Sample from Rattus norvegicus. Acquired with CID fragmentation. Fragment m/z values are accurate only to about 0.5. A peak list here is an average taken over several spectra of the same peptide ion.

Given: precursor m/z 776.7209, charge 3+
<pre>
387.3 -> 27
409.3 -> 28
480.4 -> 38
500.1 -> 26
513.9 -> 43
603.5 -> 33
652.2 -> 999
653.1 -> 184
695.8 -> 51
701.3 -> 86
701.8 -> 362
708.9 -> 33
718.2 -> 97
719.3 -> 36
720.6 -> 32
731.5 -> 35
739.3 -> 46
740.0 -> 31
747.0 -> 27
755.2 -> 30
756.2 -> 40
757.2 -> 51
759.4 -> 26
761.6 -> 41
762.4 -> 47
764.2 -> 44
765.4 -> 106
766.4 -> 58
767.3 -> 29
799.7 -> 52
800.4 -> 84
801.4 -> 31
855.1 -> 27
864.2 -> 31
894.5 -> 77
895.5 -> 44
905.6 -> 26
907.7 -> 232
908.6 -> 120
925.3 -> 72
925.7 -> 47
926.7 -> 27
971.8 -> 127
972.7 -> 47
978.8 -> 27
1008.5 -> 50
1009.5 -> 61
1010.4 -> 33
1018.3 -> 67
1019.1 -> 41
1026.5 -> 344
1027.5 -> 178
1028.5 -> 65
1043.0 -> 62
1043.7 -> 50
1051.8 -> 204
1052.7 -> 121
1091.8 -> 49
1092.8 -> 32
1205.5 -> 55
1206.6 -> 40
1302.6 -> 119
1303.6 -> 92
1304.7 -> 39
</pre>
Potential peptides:
#1 LIC(+57.02)KSEASHPPVDEWVWFK	very high, 99%
Calculated monoisotopic mass: 2327.1409 Da
Explained intensity: 62%
Cleavages seen: 10 of 18
From protein: Basigin (Bsg, P26453)
Organism: Rattus norvegicus
Residues whose order the peaks leave open: S5-E6, A7-S8, P11-D13, W15-V16, W17-K19
Peak identities: 480.4 is y3 | 765.4 is y5 | 894.5 is y6 | 1205.5 is y9 | 603.5 is y9^2+ | 1302.6 is y10 | 652.2 is y10^2+ | 720.6 is y11^2+ | 907.7 is y15^2+ | 971.8 is y16^2+ | 1051.8 is y17^2+ | 701.8 is y17^3+ | 387.3 is b3 | 731.5 is b6 | 1026.5 is b9 | 513.9 is b9^2+ | 718.2 is b13^2+ | 1008.5 is b9-18 | 766.4 is y5 M+1 | 895.5 is y6 M+1 | 1027.5 is b9 M+1 | 1206.6 is y9 M+1 | 1303.6 is y10 M+1